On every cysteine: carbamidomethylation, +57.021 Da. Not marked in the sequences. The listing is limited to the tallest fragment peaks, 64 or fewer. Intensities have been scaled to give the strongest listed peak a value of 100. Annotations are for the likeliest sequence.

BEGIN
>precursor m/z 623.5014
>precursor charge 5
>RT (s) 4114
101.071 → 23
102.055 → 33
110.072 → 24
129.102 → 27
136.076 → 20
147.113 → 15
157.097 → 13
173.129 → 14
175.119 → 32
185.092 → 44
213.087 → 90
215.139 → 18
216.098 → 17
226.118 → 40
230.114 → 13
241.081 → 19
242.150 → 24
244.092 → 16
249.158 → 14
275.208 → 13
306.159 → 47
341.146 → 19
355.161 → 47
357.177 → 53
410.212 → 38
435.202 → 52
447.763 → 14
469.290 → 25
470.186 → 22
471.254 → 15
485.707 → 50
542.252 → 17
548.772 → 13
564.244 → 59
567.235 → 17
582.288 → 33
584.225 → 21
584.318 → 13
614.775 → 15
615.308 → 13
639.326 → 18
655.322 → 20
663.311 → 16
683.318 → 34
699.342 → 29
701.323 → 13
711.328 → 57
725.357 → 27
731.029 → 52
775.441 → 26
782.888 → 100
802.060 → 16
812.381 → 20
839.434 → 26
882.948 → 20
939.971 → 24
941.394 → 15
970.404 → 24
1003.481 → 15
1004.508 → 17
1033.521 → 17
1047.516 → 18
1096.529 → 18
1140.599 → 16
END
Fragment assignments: 782.89: y14++, 711.33: b6+, 357.18: b3+, 731.03: y20+++, 355.16: PQE internal, 582.29: b5+, 102.06: imm. E, 699.34: y6+, 129.10: y1-H2O+, 839.43: y15++, 469.29: y4+, 939.97: y17++, 110.07: imm. H, 242.15: b2+, 101.07: imm. Q, 470.19: DPQE internal, 882.95: y16++, 341.15: QDP internal, 1047.52: y19++, 1140.60: y10+, 147.11: y1+, 275.21: y2+, 584.32: y5+
First choice: IQDPQEPDPSQNSITGEHSQLLDDGHKK
Certainty: 99%
Modified residues: none; Theoretical neutral mass: 3112.4697 Da; Precursor error: +0.3 ppm; Bond coverage: 16 of 27; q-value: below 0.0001; Source protein: Isoform 2 of Solute carrier family 12 member 6 (Slc12a6, Q924N4-2); Residues the ladder does not order: I1-Q2, P4-Q5, P7-D8, S10-Q11, T15-H18, S19-L22, G25-H26

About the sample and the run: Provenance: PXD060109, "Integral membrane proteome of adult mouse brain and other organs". Sample from Mus musculus. The sample: genotype: wild type; material: kidney; extract: integral membrane fraction (carbonate-extracted); time: adult. The proteins had been digested by trypsin.